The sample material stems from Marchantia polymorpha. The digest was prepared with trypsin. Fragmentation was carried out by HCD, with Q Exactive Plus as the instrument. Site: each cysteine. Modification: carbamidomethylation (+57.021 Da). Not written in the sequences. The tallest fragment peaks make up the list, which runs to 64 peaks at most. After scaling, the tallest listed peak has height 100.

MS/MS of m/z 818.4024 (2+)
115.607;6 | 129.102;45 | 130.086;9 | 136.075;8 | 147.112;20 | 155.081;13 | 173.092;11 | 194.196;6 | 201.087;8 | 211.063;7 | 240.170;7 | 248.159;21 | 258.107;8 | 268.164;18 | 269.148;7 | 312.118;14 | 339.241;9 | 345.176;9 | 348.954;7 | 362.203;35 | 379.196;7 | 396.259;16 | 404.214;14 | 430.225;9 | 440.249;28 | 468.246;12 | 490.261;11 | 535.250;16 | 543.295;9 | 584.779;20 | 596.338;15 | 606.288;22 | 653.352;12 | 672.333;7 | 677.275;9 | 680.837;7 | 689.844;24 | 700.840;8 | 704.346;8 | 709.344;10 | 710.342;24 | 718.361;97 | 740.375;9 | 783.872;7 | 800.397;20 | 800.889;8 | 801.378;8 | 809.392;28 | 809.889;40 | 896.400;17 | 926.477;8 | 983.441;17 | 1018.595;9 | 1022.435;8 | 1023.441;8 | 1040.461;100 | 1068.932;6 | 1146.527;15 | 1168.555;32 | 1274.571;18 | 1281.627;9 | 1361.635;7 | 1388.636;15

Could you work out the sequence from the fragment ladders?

Charge 2+ and m/z 818.4024 put the neutral mass of the precursor at 1634.790 Da.

From a start of water plus a proton (19.018), the y ions read from the C-terminal end:
y1 147.112: +128.094 = K
y2 248.159: +101.047 = T
y3 362.203: +114.044 = N
y4 490.261: +128.058 = Q
y6 710.342: +220.081 = a gap consistent with G + Y
y8 896.400: +186.058 = a gap consistent with A + D, or E + G
y9 983.441: +87.041 = S
y10 1040.461: +57.020 = G
y11 1168.555: +128.094 = K
y12 1281.627: +113.072 = L/I
Going from the last y ion to the whole peptide (MH+): 354.17 = an open gap

Stepping through the b ions from the N-terminus, beginning from a proton (1.007):
b2 201.087: +200.080 = a gap consistent with A + E
b3 258.107: +57.020 = G
b5 468.246: +210.139 = a gap consistent with L/I + P
b6 596.338: +128.092 = K
b7 653.352: +57.014 = G
b ion 1146.527: +493.175 = an open gap
b ion 1388.636: +242.109 = a gap consistent with E + L/I, or N + Q
Remaining mass between the last b ion and MH+ - H2O: 229.15 = a gap consistent with K + T

Given the precursor mass, the b ion at 258.107 and the y ion at 1281.627 break bonds that are 97.07 apart: P

That gives [200.080]GPLKGS[186.058][220.081]QNTK; these steps do not settle the rest. Any L could be I.

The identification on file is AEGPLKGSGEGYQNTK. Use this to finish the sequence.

- AE: calculated 200.080, observed 200.080
- GE: calculated 186.064, observed 186.058
- GY: calculated 220.085, observed 220.081
The whole peptide comes to 1634.790 Da, against 1634.790 measured.

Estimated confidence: 99%
Marked peaks:
147.112 y1
248.159 y2
362.203 y3
490.261 y4
710.342 y6
896.400 y8
983.441 y9
1040.461 y10
1168.555 y11
584.779 y11++
1281.627 y12
689.844 y13++
718.361 y14++
201.087 b2
258.107 b3
468.246 b5
596.338 b6
653.352 b7
1146.527 b12
1388.636 b14
129.102 y1-H2O
130.086 y1-NH3
345.176 y3-NH3
1022.435 y10-H2O
1023.441 y10-NH3
680.837 y13-H2O++
709.344 y14-H2O++
173.092 a2
440.249 a5
809.392 prec-H2O++
809.889 prec-NH3++
155.081 internal GP
268.164 internal GPL
396.259 internal GPLK
136.075 immonium Y